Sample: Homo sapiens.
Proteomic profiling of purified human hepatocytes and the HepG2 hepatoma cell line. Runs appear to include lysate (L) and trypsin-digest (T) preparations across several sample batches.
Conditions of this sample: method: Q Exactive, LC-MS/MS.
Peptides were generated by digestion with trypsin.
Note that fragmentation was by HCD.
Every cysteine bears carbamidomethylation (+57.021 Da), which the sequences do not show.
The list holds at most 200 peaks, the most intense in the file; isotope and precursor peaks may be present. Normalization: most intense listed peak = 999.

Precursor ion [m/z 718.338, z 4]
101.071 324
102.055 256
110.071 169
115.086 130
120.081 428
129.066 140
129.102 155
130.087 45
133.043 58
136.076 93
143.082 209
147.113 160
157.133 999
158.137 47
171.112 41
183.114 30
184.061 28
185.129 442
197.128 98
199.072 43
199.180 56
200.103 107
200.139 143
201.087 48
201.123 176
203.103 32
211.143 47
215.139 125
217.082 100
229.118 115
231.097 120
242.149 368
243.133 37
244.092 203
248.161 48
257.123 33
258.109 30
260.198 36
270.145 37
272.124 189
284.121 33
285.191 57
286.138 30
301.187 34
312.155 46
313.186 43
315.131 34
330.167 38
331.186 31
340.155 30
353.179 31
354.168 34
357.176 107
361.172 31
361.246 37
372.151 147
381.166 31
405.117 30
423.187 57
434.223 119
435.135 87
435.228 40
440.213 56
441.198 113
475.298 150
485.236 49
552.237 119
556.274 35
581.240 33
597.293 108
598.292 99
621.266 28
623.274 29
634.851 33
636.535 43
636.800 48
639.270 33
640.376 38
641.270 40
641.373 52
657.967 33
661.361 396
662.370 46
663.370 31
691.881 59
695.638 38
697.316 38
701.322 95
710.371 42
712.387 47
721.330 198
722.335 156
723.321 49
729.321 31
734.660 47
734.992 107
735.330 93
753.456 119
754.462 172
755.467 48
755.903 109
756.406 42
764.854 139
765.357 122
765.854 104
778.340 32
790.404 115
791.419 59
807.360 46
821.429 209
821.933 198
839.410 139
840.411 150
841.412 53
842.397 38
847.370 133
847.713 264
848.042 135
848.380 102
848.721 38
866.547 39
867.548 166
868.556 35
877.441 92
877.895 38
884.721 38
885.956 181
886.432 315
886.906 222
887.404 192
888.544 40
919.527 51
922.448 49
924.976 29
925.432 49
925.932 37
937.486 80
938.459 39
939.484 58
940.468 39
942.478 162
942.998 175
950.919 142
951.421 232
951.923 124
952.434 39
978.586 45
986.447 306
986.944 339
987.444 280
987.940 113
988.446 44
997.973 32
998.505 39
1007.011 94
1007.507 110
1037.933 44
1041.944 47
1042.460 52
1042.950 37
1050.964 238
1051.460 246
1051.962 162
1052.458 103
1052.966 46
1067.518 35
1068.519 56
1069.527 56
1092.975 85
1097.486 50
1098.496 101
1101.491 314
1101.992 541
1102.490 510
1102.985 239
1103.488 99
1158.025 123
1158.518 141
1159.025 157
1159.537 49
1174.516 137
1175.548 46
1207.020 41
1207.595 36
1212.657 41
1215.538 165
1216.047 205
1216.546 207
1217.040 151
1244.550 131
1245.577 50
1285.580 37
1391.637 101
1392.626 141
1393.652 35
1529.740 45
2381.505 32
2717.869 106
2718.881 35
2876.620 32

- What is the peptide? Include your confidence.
  ALGAQDLTEAEGWHFFCFQ(+0.98)GEATRK
Confidence: secure, 99%

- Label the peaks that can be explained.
  101.071: Q immonium | 102.055: E immonium | 110.071: H immonium | 120.081: F immonium | 129.102: y1-18 | 130.087: y1-17 | 133.043: C(cam) immonium | 147.113: y1 | 157.133: a2 | 158.137: a2 M+1 | 185.129: b2 | 242.149: b3 | 257.123: int. GAQ | 258.109: int. AEG | 285.191: a4 | 312.155: int. DLT-18 | 313.186: b4 | 315.131: int. AQD | 330.167: int. DLT | 331.186: y6(2+) | 357.176: int. QDL | 372.151: int. GAQD | 381.166: int. GWH | 475.298: y4 | 556.274: b6 | 657.967: y16(3+) | 661.361: y6 | 662.370: y6 M+1 | 663.370: y6 M+2 | 734.660: y18(3+) | 734.992: y18(3+) M+1 | 735.330: y18(3+) M+2 | 764.854: y12(2+) | 765.357: y12(2+) M+1 | 765.854: y12(2+) M+2 | 790.404: y7 | 877.895: y14-17(2+) | 937.486: y8 | 950.919: y15(2+) | 951.421: y15(2+) M+1 | 951.923: y15(2+) M+2 | 986.447: y16(2+) | 986.944: y16(2+) M+1 | 987.444: y16(2+) M+2 | 987.940: y16(2+) M+3 | 1041.944: y17-18(2+) | 1042.460: y17-17(2+) | 1050.964: y17(2+) | 1051.460: y17(2+) M+1 | 1051.962: y17(2+) M+2 | 1052.458: y17(2+) M+3 | 1092.975: y18-17(2+) | 1097.486: y9 | 1101.491: y18(2+) | 1101.992: y18(2+) M+1 | 1102.490: y18(2+) M+2 | 1102.985: y18(2+) M+3 | 1158.025: y19(2+) | 1158.518: y19(2+) M+1 | 1159.025: y19(2+) M+2 | 1207.020: y20-17(2+) | 1215.538: y20(2+) | 1216.047: y20(2+) M+1 | 1216.546: y20(2+) M+2 | 1217.040: y20(2+) M+3 | 1244.550: y10 | 1391.637: y11